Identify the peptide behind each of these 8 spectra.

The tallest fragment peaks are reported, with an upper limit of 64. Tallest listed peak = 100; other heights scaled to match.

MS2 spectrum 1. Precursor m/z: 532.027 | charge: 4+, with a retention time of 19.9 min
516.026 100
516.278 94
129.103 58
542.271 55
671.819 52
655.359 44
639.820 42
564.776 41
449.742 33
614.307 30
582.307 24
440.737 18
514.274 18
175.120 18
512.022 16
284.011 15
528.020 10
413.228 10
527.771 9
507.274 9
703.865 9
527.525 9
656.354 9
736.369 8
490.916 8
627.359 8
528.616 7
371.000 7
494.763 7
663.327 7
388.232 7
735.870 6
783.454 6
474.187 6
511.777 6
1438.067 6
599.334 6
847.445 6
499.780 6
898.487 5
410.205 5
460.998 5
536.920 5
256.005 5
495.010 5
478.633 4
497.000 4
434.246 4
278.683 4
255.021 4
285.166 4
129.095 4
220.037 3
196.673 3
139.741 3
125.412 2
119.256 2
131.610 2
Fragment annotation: y_1 +R at 175.12 | y_4 +AAA at 388.23 | y_6 +QM[+15.9949] at 663.33 | y_10++ at 564.78 | y_11++ +V at 614.31 | y_12++ +D at 671.82 | y_13++ +K at 735.87 | y_13+++ at 490.92 | y_14+++ +L at 528.62 | b_2 +RQ at 285.17 | b_3 +Q at 413.23 | b_4 +E at 542.27 | b_5 +L at 655.36 | b_6 +K at 783.45 | b_7 +D at 898.49 | b_7++ at 449.74 | y_11-CH4SO++ at 582.31 | y_12-CH4SO++ at 639.82 | y_13-CH4SO++ at 703.87 | b_7-H2O++ at 440.74 | a_4 at 514.27 | a_5 at 627.36 | prec-CH4SO++++ at 516.03 | prec-H2O++++ at 527.53 | prec-NH3++++ at 527.77 | prec-CH4SO++++ iso1 at 516.28 | prec-NH3++++ iso1 at 528.02 | y_13++ iso1 at 736.37
Match: RQQELKDVGHRDQM[+15.9949]AAAR - confident, 99%

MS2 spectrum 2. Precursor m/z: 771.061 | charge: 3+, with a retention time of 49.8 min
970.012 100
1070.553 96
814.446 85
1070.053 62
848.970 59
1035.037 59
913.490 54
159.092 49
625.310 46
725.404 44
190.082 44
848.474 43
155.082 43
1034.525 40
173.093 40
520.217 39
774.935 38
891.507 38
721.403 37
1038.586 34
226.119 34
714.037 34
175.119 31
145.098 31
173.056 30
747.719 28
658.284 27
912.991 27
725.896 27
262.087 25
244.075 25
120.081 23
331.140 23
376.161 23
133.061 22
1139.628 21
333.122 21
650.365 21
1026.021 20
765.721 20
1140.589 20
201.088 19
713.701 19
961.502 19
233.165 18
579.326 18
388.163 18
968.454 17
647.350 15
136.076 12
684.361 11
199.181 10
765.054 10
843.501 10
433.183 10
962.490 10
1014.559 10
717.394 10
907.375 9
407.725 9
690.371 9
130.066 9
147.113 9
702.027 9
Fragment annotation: y_1 +K at 147.11 | y_13++ at 725.40 | y_14++ +V at 774.94 | y_15++ +F at 848.47 | y_16++ +E at 912.99 | y_17++ +N at 970.01 | y_18++ +E at 1034.53 | y_19++ +A at 1070.05 | y_19+++ at 713.70 | b_2 +TA at 173.09 | y_17-NH3++ at 961.50 | y_18-NH3++ at 1026.02 | b_2-H2O at 155.08 | b_3-H2O at 226.12 | b_10-H2O at 1070.55 | a_2 at 145.10 | prec-H2O+++ at 765.05 | immonium F at 120.08 | immonium Y at 136.08 | y_19+++ iso1 at 714.04 | y_15++ iso1 at 848.97 | y_16++ iso1 at 913.49
Match: TAAENEFVLLKKDVDAAYAN[+0.9840]K - fairly confident, 90%

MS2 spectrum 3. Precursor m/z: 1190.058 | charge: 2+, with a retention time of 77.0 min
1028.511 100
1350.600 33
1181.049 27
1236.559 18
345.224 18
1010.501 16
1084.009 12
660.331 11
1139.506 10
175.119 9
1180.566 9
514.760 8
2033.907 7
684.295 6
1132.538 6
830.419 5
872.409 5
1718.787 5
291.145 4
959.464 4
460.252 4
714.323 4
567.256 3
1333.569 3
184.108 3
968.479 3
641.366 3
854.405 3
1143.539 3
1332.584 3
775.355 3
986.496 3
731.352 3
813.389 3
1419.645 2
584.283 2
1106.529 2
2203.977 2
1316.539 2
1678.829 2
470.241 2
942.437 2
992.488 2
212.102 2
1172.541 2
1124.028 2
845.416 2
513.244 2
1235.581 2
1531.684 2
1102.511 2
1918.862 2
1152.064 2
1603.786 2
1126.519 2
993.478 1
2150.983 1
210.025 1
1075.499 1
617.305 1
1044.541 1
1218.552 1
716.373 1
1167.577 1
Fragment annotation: y_1 +R at 175.12 | y_3 +AV at 345.22 | y_4 +D at 460.25 | y_6 +AE at 660.33 | y_7 +D at 775.36 | y_9 +PR at 1028.51 | y_10 +D at 1143.54 | y_12 +FE at 1419.65 | y_19++ at 1084.01 | y_20++ +P at 1132.54 | b_2 +NP at 212.10 | b_5 +PGF at 513.24 | b_6 +A at 584.28 | b_7 +F at 731.35 | b_8 +V at 830.42 | b_9 +E at 959.46 | b_10 +F at 1106.53 | b_11 +E at 1235.58 | b_12 +D at 1350.60 | b_15 +PRD at 1718.79 | b_17 +AE at 1918.86 | b_18 +D at 2033.91 | b_20 +AV at 2203.98 | b_20++ at 1102.51 | y_9-H2O at 1010.50 | y_10-NH3 at 1126.52 | y_13-NH3 at 1531.68 | y_19-NH3++ at 1075.50 | y_20-NH3++ at 1124.03 | b_3-H2O at 291.15 | b_6-NH3 at 567.26 | b_7-NH3 at 714.32 | b_8-NH3 at 813.39 | b_9-NH3 at 942.44 | b_11-NH3 at 1218.55 | b_12-H2O at 1332.58 | b_12-NH3 at 1333.57 | a_2 at 184.11 | prec-NH3++ at 1181.05 | internal PPGFA at 470.24 | internal PPGFAF at 617.31 | internal PRDAED at 684.30
Match: NPPGFAFVEFEDPRDAEDAVR with an M+1 precursor - fairly confident, 90%

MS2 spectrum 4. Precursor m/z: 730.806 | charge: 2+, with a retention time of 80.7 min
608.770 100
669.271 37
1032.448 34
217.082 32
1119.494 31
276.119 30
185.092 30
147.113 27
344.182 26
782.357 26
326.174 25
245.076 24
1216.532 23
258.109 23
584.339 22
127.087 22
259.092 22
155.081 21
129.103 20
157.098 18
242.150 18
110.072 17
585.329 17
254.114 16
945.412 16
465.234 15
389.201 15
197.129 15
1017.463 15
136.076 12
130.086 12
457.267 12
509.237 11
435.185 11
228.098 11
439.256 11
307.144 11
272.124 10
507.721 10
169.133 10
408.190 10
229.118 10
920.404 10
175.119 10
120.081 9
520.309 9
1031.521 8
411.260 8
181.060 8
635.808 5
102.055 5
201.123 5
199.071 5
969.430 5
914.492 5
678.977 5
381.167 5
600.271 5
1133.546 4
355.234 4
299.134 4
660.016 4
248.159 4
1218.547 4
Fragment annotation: y_1 +K at 147.11 | y_2 +C[+57.0215] at 307.14 | y_3 +T at 408.19 | y_4 +T at 509.24 | y_5 +C[+57.0215] at 669.27 | y_6 +I at 782.36 | y_7 +Y at 945.41 | y_8 +S at 1032.45 | y_9 +S at 1119.49 | y_10 +P at 1216.53 | y_10++ at 608.77 | b_2 +DE at 245.08 | y_1-H2O at 129.10 | y_1-NH3 at 130.09 | y_8-H2O++ at 507.72 | a_2 at 217.08 | internal PS-CO at 157.10 | internal PS at 185.09 | internal PSS-H2O at 254.11 | internal PSS at 272.12 | internal PSSY at 435.19 | immonium E at 102.06 | immonium Y at 136.08
Match: DEPSSYIC[+57.0215]TTC[+57.0215]K - confident, 99%

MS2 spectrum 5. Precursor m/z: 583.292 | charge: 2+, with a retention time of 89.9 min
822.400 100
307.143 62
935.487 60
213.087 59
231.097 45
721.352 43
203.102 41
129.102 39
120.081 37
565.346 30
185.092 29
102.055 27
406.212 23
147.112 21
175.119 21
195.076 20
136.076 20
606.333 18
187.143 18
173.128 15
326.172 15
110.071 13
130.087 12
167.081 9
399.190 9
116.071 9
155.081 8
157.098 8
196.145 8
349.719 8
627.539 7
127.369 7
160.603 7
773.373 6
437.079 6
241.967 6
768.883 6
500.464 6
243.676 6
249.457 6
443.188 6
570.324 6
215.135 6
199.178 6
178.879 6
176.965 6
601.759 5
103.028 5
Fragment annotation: y_1 +K at 147.11 | y_2 +C[+57.0215] at 307.14 | y_3 +V at 406.21 | y_5 +SL at 606.33 | y_6 +D at 721.35 | y_7 +T at 822.40 | y_8 +L at 935.49 | b_2 +[+42.0106]-ST at 231.10 | y_1-H2O at 129.10 | y_1-NH3 at 130.09 | b_2-H2O at 213.09 | b_3-H2O at 326.17 | a_1 at 102.06 | a_2 at 203.10
Match: [+42.0106]-STLTDSLVC[+57.0215]K - confident, 99%

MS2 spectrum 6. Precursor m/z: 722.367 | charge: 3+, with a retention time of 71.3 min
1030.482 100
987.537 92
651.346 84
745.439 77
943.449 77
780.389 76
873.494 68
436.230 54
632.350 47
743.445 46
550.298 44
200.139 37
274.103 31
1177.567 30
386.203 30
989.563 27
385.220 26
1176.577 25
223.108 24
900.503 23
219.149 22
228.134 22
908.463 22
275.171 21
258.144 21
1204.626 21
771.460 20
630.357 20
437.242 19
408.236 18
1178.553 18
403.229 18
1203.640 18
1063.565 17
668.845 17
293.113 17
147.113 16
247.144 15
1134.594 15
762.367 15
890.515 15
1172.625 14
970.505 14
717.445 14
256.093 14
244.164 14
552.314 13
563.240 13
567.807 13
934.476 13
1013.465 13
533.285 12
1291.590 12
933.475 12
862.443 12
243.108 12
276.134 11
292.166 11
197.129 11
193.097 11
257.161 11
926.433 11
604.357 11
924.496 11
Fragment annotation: y_1 +K at 147.11 | y_2 +Q at 275.17 | y_3 +Q at 403.23 | y_4 +F at 550.30 | y_5 +T at 651.35 | y_6 +E at 780.39 | y_7 +Y at 943.45 | y_8 +S at 1030.48 | y_10 +NF at 1291.59 | b_2 +NL at 228.13 | b_4 +AH at 436.23 | b_5 +P at 533.29 | b_6 +V at 632.35 | b_7 +I at 745.44 | b_8 +Q at 873.49 | b_9 +N at 987.54 | b_10 +F at 1134.59 | b_10++ at 567.81 | y_2-H2O at 257.16 | y_2-NH3 at 258.14 | y_3-H2O at 385.22 | y_3-NH3 at 386.20 | y_7-NH3 at 926.43 | y_8-NH3 at 1013.47 | b_9-NH3 at 970.51 | a_2 at 200.14 | a_4 at 408.24 | a_6 at 604.36 | a_7 at 717.45 | internal PV at 197.13 | internal QN at 243.11 | internal FQ at 276.13 | internal YE at 293.11 | internal PVIQN at 552.31
Match: NLAHPVIQNFSYETFQQK with an M+1 precursor - fairly confident, 90%

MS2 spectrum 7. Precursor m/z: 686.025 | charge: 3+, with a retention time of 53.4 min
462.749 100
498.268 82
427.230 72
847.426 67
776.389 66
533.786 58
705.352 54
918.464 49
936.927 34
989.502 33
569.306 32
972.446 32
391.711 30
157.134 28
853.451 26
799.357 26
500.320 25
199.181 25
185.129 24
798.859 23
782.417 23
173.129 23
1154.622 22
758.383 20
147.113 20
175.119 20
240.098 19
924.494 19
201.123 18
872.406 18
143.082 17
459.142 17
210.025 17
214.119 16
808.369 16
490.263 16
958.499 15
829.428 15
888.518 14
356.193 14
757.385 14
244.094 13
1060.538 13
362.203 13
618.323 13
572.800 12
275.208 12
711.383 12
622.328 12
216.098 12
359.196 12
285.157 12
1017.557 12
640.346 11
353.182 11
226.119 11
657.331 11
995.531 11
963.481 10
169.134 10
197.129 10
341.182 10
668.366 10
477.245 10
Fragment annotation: y_1 +K at 147.11 | y_4 +GSA at 362.20 | y_5 +Q at 490.26 | y_6 +Q at 618.32 | y_7 +S at 705.35 | y_7++ at 353.18 | y_8 +A at 776.39 | y_9 +A at 847.43 | y_10 +A at 918.46 | y_11 +A at 989.50 | y_12 +A at 1060.54 | b_2 +LA at 185.13 | b_5 +QQQ at 569.31 | b_6 +A at 640.35 | b_7 +A at 711.38 | b_8 +A at 782.42 | b_9 +A at 853.45 | b_10 +A at 924.49 | b_11 +A at 995.53 | y_2-NH3 at 201.12 | y_8-H2O at 758.38 | y_9-H2O at 829.43 | b_6-H2O at 622.33 | a_2 at 157.13 | internal AAA at 214.12 | internal GSA at 216.10 | internal AAAA at 285.16
Match: LAQQQAAAAAAAAAAASQQGSAK with an M+1 precursor - fairly confident, 90%

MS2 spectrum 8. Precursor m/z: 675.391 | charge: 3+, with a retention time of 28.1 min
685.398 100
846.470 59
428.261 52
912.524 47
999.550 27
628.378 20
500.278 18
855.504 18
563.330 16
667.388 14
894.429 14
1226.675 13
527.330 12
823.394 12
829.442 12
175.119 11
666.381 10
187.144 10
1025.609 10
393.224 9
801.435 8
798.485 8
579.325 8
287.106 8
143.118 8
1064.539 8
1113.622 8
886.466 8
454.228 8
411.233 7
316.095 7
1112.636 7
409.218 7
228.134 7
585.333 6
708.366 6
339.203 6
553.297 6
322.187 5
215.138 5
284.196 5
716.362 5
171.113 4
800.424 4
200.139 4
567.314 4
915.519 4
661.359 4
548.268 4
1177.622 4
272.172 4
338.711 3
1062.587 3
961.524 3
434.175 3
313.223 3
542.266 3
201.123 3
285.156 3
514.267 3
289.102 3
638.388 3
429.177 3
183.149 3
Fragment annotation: y_1 +R at 175.12 | y_4 +PVG at 428.26 | y_5 +V at 527.33 | y_6 +T at 628.38 | y_7 +G at 685.40 | y_8 +I at 798.49 | y_9 +G at 855.50 | y_10 +G at 912.52 | y_11 +I at 1025.61 | b_5 at 567.31 | b_6 +V at 666.38 | b_7 +Y at 829.44 | b_8 +K[+42.0106] at 999.55 | b_8++ at 500.28 | b_9 +I at 1112.64 | b_10++ +G at 585.33 | b_11 +G at 1226.68 | y_4-NH3 at 411.23 | y_7-H2O at 667.39 | a_2 at 183.15 | a_6 at 638.39 | internal IG at 171.11 | internal TV at 201.12 | internal IGG at 228.13 | internal K[+42.0106]I at 284.20 | internal GGIG at 285.16 | internal PLQ at 339.20 | internal PLQD at 454.23 | internal DVYK[+42.0106] at 548.27 | internal PLQDV at 553.30 | internal PLQDVY at 716.36 | immonium K(ac) at 143.12
Match: LPLQDVYK[+42.0106]IGGIGTVPVGR - fairly confident, 90% / [+42.0106]-LPLQDVYKIGGIGTVPVGR - doubtful, 10%
The doubt is over which residue is modified.

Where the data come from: Taxon: Homo sapiens. The proteins were cleaved with trypsin. MS/MS fragmentation: HCD.